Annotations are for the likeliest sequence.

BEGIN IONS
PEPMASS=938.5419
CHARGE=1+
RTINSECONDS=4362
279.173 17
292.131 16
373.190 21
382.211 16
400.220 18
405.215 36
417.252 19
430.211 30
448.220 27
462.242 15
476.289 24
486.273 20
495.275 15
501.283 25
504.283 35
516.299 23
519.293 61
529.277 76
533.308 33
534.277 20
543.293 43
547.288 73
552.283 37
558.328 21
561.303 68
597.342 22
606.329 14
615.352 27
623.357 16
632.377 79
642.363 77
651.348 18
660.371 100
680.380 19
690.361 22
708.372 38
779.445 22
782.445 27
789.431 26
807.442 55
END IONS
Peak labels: 279.17 -> y2; 292.13 -> internal GSF; 382.21 -> b5-H2O; 400.22 -> b5; 405.22 -> internal GSFL; 519.29 -> a6; 529.28 -> b6-H2O; 547.29 -> b6; 632.38 -> a7; 642.36 -> b7-H2O; 660.37 -> b7; 779.45 -> a8; 782.45 -> y7; 789.43 -> b8-H2O; 807.44 -> b8
Peptide candidates:
#1 GVVGSFLFI (0.55)
#2 LAGGTFLFI (0.45)
More than one peptide fits the precursor and some of the fragments.

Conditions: Species of origin: Homo sapiens. Conditions of this sample: material: pancreatic islets; clinical group: non-diabetic donor; treatment: none (untreated); extract: HLA class I-bound peptides (W6/32 immunoprecipitation). Protease digestion: not performed. Instrument: timsTOF SCP.